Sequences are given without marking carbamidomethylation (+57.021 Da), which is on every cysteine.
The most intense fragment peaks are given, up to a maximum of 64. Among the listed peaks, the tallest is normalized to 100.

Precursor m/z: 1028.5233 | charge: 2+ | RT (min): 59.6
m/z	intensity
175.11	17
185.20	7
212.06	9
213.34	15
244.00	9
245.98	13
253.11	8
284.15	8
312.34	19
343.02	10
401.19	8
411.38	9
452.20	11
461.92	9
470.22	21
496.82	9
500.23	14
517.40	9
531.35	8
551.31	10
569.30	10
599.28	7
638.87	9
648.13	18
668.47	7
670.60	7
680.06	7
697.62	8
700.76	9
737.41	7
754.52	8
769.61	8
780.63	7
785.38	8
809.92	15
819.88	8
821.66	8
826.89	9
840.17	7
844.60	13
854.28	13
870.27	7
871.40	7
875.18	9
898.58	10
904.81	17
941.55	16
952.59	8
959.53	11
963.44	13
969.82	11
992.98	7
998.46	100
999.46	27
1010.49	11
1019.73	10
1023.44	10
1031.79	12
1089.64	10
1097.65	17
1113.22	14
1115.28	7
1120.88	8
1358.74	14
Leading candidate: VLVVSAEGGM(+15.99)VPGPSAEDVAR
Probability correct: 99%
Calculated monoisotopic mass: 2055.0307 Da
Cleavages seen: 9 of 20
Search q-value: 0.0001
Labelled peaks:
y1 175.11
a2 185.20
b2 213.34
a3 284.15
b3 312.34
b4 411.38
b6-18 551.31
b6 569.30
a7 670.60
y14(2+) 680.06
b8-18 737.41
y8 844.60
b10-18 941.55
b10 959.53
y10 998.46
y10 13C 999.46
p-18(2+) 1019.73
y11 1097.65
y14 1358.74

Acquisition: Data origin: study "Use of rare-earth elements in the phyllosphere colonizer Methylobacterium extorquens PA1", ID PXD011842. Sample source (organism): Methylorubrum extorquens PA1. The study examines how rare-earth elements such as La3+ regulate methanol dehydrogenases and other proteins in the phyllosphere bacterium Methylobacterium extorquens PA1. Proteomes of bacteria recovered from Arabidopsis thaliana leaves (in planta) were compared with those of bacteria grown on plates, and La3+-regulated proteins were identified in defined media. For digestion, trypsin was used. Measured on Orbitrap Fusion (HCD). Fragments were measured at unit resolution, so match them within 0.5 m/z.